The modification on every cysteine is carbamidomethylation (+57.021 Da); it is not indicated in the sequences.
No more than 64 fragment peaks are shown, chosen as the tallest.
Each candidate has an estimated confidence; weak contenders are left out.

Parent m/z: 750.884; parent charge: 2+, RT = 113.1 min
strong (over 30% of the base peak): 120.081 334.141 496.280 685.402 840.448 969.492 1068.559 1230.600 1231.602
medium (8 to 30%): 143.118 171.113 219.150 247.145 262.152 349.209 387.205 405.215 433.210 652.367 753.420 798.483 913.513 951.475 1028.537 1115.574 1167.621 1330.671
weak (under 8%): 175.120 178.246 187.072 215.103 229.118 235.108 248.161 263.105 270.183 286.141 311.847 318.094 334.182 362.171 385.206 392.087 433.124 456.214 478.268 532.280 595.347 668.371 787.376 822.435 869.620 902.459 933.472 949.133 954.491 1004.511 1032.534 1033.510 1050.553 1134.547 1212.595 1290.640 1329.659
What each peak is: 1068.559 = y10 | 334.141 = b3 | 969.492 = y9 | 840.448 = y8 | 120.081 = imm(F) | 496.280 = y4 | 433.210 = b4 | 1167.621 = y11 | 753.420 = y7 | 219.150 = int FV-CO | 405.215 = a4 | 951.475 = y9-H2O | 652.367 = y6 | 349.209 = y3 | 247.145 = int FV | 248.161 = y2 | 187.072 = b2 | 1050.553 = y10-H2O | 263.105 = int DF | 532.280 = b5 | 362.171 = int DFV | 595.347 = y5 | 229.118 = int VE | 1134.547 = b11-H2O | 822.435 = y8-H2O | 478.268 = y4-H2O | 235.108 = int DF-CO
Candidate peptides: {"ADFVVESTGVFTTK": "confident"}
Neutral mass: 1499.753 Da; Order not fixed by the main ion series: A1-D2, T13-K14

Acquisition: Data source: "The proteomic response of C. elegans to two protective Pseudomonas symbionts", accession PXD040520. Organism of origin: Caenorhabditis elegans. Sample details: material: whole body; genotype: wild type; treatment: Escherichia coli OP50 (control); time: 12 h post L4 (young adult); medium: peptone-free medium plates. Enzymatic digestion was performed using trypsin. MS2 spectra: HCD, acquired on Orbitrap Fusion Lumos.